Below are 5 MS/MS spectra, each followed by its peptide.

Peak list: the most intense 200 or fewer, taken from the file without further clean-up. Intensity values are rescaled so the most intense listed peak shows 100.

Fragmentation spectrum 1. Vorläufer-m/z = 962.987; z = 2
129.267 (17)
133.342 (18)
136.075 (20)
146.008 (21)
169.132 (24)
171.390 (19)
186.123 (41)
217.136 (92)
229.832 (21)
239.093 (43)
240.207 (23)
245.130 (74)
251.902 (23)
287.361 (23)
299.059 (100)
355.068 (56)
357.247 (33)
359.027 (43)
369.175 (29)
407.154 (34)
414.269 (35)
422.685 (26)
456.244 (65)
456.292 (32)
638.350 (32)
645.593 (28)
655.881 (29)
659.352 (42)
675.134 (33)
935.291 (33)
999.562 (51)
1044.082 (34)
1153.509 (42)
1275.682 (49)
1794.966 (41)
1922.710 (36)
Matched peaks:
136.075 → imm(Y)
217.136 → a2
245.130 → b2
357.247 → y3
407.154 → internal YDQ
414.269 → y4
659.352 → y6
999.562 → y9
Assignment: IMYDQFQNILNMGPLK, good, 90%
Modified residues: none; Cleavages seen: 5 of 15; Observed mass: 1923.959 Da; Order not shown by the fragments: I1-M2, Y3-Q7, N8-L10, N11-M12, P14-K16

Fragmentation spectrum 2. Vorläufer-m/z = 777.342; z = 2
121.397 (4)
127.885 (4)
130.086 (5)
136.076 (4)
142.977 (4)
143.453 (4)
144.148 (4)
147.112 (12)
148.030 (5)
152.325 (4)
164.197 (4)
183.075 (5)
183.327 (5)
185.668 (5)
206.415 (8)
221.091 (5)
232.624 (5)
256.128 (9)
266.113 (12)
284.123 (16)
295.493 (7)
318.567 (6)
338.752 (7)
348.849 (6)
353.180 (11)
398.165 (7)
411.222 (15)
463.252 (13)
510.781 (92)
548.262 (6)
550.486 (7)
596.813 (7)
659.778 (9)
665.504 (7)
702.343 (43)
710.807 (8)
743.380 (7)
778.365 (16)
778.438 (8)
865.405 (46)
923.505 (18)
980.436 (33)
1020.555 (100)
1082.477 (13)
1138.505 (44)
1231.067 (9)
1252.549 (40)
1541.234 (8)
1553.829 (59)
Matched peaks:
130.086 → y1-17
136.076 → imm(Y)
147.112 → y1
183.075 → b2-18
284.123 → b3-18
398.165 → b4-18
411.222 → y3
702.343 → y6
865.405 → y7
980.436 → y8
1138.505 → y10
1252.549 → y11
Assignment: [+42.0106]-GTTNGTDYGAYTYK, firm, 99%
Modified residues: acetylation on the N-terminus; Cleavages seen: 7 of 13; Observed mass: 1552.669 Da; Order not shown by the fragments: G1-T3, G5-T6, G9-Y11, T12-Y13

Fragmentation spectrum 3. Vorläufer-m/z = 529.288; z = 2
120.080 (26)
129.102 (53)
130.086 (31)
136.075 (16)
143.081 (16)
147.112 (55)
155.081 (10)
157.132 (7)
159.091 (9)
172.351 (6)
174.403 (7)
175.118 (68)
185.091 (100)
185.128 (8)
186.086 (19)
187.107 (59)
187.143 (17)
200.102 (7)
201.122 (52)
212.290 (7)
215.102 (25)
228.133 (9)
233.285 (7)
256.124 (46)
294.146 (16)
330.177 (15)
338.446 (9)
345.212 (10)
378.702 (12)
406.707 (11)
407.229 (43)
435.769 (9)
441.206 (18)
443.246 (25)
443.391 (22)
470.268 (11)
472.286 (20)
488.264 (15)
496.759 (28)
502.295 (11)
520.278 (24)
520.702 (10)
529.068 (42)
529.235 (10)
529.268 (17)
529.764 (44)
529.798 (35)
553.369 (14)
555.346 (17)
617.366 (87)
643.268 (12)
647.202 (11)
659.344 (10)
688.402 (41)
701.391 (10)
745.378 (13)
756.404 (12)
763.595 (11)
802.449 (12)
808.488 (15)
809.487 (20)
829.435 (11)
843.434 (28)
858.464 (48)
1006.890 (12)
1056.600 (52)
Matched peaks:
129.102 → y1-18
130.086 → y1-17
147.112 → y1
185.091 → b2
228.133 → a3
256.124 → b3
294.146 → y2
407.229 → y3
441.206 → b5
520.278 → parent-18^2+
553.369 → y5-64
617.366 → y5
688.402 → y6
802.449 → y7
809.487 → y8-64
Assignment: [+42.0106]-AAANAPIIM[+15.9949]K, firm, 99%
Modified residues: acetylation on the N-terminus and oxidation on M9; Cleavages seen: 7 of 9; Observed mass: 1056.561 Da; Order not shown by the fragments: A1-A2, P6-I7

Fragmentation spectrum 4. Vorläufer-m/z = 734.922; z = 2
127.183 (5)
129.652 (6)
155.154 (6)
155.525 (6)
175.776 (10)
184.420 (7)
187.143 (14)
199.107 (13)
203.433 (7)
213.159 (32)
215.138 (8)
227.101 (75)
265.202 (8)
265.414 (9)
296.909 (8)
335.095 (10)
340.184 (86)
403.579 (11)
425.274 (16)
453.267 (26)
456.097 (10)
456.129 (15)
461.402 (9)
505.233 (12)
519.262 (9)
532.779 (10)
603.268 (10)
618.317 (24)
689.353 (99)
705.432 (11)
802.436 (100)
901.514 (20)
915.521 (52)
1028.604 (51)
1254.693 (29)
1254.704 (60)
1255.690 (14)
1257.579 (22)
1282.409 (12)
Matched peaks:
187.143 → a2
199.107 → internal TP
215.138 → b2
227.101 → internal PE
340.184 → internal PEL
453.267 → internal PELL
505.233 → y4
618.317 → y5
689.353 → y6
802.436 → y7
915.521 → y8
1028.604 → y9
1254.704 → y11
Assignment: ITPELLLAIENSR, firm, 99%
Modified residues: none; Cleavages seen: 7 of 12; Observed mass: 1467.829 Da; Order not shown by the fragments: I1-T2, P3-E4, E10-R13

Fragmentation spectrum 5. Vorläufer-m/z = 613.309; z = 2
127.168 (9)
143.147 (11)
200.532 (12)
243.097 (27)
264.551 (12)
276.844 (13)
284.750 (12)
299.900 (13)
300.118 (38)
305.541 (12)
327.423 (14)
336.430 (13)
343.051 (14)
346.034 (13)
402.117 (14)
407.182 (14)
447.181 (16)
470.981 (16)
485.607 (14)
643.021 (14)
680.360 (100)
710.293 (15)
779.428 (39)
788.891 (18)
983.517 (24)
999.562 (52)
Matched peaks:
243.097 → b2
300.118 → b3
680.360 → y6
779.428 → y7
983.517 → y9
Assignment: [+42.0106]-AEGFVSFGLEK, good, 90%
Modified residues: acetylation on the N-terminus; Cleavages seen: 4 of 10; Observed mass: 1224.603 Da; Order not shown by the fragments: A1-E2, S6-K11

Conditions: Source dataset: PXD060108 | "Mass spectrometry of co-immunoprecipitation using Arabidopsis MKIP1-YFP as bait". The sample was prepared from Arabidopsis thaliana. The sample was digested using trypsin. Note that the instrument was Q Exactive. Note that fragments of known charge are reported as if singly charged.